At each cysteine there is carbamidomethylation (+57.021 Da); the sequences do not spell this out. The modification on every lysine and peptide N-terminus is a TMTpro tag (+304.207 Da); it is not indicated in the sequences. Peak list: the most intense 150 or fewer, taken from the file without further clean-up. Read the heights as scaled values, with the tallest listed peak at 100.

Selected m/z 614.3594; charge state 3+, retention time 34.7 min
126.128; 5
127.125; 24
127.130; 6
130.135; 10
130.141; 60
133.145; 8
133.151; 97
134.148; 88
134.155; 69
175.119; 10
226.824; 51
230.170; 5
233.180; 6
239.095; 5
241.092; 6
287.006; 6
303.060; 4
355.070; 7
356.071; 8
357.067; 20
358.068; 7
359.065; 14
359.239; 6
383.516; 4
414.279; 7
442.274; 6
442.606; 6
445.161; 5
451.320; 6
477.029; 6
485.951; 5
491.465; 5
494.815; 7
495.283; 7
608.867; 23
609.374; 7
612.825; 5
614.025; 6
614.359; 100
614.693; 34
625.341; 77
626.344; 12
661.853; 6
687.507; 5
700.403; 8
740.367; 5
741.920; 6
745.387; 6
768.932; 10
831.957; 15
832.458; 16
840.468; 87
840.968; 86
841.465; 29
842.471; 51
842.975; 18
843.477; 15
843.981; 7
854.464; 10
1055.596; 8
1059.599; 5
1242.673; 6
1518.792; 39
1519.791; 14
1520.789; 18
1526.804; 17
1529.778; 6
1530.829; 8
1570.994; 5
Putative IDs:
1. HNKLDHEIAR	very high
Modified residues: only the fixed ones; Molecular formula: C68[13C]14H135N21[15N]4O22; Theoretical neutral mass: 1840.0565 Da; Backbone bonds with an ion: 6 of 9; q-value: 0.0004; Measured neutral mass: 1840.056 Da
Ion assignments:
- 126.128: tag reporter
- 127.125: tag reporter
- 127.130: tag reporter
- 130.135: tag reporter
- 130.141: tag reporter
- 133.145: tag reporter
- 133.151: tag reporter
- 134.148: tag reporter
- 134.155: tag reporter
- 175.119: y(1)
- 359.239: y(3)
- 414.279: a(1)
- 442.274: b(1)
- 494.815: b(3)^2
- 608.867: b(5)^2
- 609.374: b(5)^2 13C
- 614.359: precursor^3
- 614.693: precursor^3 13C
- 625.341: y(5)
- 626.344: y(5) 13C
- 700.403: y(9)^2
- 740.367: y(6)
- 741.920: b(7)^2

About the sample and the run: Protease: trypsin. The data come from Orbitrap Fusion Lumos.